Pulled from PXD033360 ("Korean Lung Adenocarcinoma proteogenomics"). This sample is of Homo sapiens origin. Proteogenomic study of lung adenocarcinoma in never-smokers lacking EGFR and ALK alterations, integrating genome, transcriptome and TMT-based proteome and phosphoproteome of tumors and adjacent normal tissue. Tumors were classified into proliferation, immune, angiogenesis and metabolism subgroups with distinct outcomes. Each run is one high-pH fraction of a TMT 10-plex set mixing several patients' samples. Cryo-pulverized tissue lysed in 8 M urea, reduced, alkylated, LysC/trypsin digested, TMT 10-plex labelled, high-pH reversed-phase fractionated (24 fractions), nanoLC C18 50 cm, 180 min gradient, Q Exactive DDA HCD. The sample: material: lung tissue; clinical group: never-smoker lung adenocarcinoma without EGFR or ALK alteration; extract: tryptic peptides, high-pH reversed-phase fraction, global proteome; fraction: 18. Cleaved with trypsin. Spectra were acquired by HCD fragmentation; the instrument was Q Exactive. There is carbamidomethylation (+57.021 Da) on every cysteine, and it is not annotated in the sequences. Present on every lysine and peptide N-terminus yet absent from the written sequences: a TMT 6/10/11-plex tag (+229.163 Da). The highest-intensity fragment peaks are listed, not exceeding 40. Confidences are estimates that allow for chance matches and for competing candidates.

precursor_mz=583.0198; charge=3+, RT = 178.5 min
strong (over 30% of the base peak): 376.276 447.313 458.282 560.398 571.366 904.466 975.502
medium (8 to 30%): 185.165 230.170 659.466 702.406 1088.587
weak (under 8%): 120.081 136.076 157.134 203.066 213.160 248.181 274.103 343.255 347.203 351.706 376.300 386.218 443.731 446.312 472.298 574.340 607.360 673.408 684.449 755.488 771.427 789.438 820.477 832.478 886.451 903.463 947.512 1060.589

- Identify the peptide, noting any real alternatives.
  LDLMSDALVLAK
Chance of being right: 99%

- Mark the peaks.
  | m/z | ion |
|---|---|
| 185.165 | internal LV-CO |
| 203.066 | internal SD |
| 213.160 | internal LV |
| 230.170 | whole tag |
| 274.103 | internal SDA |
| 343.255 | b1 |
| 376.276 | y1 |
| 447.313 | y2 |
| 458.282 | b2 |
| 560.398 | y3 |
| 571.366 | b3 |
| 659.466 | y4 |
| 702.406 | b4 |
| 771.427 | b5-H2O |
| 789.438 | b5 |
| 886.451 | b6-H2O |
| 904.466 | b6 |
| 947.512 | a7 |
| 975.502 | b7 |
| 1060.589 | a8 |
| 1088.587 | b8 |

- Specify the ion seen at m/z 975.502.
  m/z 975.502 is due to b7, that is, the first 7 residues (LDLMSDA), charge 1+.

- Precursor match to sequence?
  m/z calculated: 583.0195. Resulting error: +0.5 ppm.

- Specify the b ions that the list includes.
  b1, b2, b3, b4, b5, b6, b7 and b8.

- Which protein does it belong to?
  Glycylpeptide N-tetradecanoyltransferase 1 (NMT1, P30419), residues 432 to 443.